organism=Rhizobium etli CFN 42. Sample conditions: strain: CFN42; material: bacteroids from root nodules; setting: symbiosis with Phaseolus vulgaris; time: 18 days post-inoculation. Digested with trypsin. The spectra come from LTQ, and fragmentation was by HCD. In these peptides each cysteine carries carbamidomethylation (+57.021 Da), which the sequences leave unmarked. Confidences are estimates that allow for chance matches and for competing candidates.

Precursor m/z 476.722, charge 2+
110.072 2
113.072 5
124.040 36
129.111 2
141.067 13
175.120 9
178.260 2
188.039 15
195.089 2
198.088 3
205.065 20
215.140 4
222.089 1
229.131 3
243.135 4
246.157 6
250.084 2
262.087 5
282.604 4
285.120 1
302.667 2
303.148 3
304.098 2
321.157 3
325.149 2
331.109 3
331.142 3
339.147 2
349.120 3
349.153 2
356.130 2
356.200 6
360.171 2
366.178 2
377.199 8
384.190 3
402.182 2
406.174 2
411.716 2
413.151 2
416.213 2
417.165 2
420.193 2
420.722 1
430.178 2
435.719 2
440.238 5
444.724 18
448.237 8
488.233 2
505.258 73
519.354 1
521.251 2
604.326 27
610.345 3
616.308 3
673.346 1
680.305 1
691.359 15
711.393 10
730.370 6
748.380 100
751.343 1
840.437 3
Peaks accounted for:
- 175.120: y1
- 246.157: y2
- 377.199: y3
- 448.237: y4
- 505.258: y5
- 604.326: y6
- 302.667: y6(2+)
- 691.359: y7
- 748.380: y8
- 205.065: b2
- 262.087: b3
- 349.120: b4
- 229.131: y2-17
- 360.171: y3-17
- 488.233: y5-17
- 673.346: y7-18
- 730.370: y8-18
- 366.178: y8-17(2+)
- 141.067: b2-64
- 198.088: b3-64
- 285.120: b4-64
- 331.109: b4-18
- 384.190: b5-64
- 430.178: b5-18
- 444.724: parent-64(2+)
Best match: GM(ox)GSVGAMAR (99%)
Calculated mass: 951.4266 Da
Bonds covered: 8 of 9
Protein match: Inosine-5'-monophosphate dehydrogenase (guaB, Q2KC31)
Taxon: Rhizobium etli
Residues the ladder does not order: G1-M2